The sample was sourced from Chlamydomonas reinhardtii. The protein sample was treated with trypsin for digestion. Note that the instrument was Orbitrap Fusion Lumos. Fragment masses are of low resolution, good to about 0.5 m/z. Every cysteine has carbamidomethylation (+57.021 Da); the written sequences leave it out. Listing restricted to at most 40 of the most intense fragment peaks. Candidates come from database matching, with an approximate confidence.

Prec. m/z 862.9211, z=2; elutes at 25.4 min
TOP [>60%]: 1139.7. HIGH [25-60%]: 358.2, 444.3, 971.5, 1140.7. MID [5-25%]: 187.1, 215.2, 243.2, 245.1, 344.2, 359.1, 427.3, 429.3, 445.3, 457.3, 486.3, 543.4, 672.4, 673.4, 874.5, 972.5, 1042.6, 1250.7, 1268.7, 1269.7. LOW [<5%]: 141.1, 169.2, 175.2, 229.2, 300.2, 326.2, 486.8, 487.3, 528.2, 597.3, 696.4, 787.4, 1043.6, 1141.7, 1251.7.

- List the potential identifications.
  LEDVEPAPSDEVPATR 99%

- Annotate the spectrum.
  175.2,y(1)
215.2,a(2)
243.2,b(2)
358.2,b(3)
359.1,b(3) isotope
427.3,y(4)-NH3
429.3,a(4)
444.3,y(4)
445.3,y(4) isotope
457.3,b(4)
486.3,y(9)++
543.4,y(5)
672.4,y(6)
673.4,y(6) isotope
787.4,y(7)
874.5,y(8)
971.5,y(9)
972.5,y(9) isotope
1042.6,y(10)
1043.6,y(10) isotope
1139.7,y(11)
1140.7,y(11) isotope
1250.7,y(12)-H2O
1268.7,y(12)
1269.7,y(12) isotope